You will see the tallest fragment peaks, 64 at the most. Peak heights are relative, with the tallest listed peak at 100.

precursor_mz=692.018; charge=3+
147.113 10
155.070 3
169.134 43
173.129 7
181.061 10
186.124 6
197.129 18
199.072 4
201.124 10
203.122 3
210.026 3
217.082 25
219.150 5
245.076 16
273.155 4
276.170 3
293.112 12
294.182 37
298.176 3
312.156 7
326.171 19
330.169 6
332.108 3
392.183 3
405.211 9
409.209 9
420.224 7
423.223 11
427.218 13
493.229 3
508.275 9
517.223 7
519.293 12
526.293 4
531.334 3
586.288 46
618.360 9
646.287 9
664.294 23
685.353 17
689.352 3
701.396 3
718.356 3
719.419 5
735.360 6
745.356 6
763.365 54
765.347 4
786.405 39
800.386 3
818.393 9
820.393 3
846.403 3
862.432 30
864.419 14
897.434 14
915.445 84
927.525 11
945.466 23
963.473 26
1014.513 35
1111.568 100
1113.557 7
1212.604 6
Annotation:
m/z 1111.568: y9
m/z 915.445: y7
m/z 763.365: b7
m/z 586.288: y4
m/z 169.134: internal PV-CO
m/z 786.405: y6
m/z 294.182: y2
m/z 1014.513: y8
m/z 862.432: b8
m/z 963.473: b9
m/z 217.082: a2
m/z 945.466: b9-H2O
m/z 664.294: b6
m/z 326.171: internal PVE
m/z 197.129: internal PV
m/z 685.353: y5
m/z 245.076: b2
m/z 897.434: y7-H2O
m/z 427.218: internal TPVE
m/z 293.112: internal YE
m/z 423.223: y3
m/z 147.113: y1
m/z 201.124: internal VT
m/z 646.287: b6-H2O
m/z 405.211: y3-H2O
m/z 517.223: b5
m/z 420.224: internal SGKF
m/z 173.129: internal VT-CO
m/z 745.356: b7-H2O
m/z 186.124: internal GK
m/z 1212.604: y10
m/z 273.155: internal SGK
m/z 392.183: internal VYE
m/z 276.170: y2-H2O
m/z 493.229: internal ETVY
m/z 689.352: internal PVETVY
m/z 298.176: internal VTP
m/z 332.108: b3
Match: DESGKFVVTPVETVYEFK [secure, 99%]
Formula: C96H144N20O31
Intensity explained: 83%
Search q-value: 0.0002
Measured neutral mass: 2073.032 Da

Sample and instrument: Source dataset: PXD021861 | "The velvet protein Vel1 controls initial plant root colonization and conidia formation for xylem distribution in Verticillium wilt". Sampled organism(s): Verticillium dahliae JR2. Experimental condition: strain: JR2; material: mycelium; medium: potato dextrose medium; time: 72 h growth; extract: GFP-Trap affinity pull-down. The enzyme used for digestion was trypsin. The mass spectrometer used for acquisition was Q Exactive HF. Fragments with a clear isotope pattern were recalculated as singly charged ions.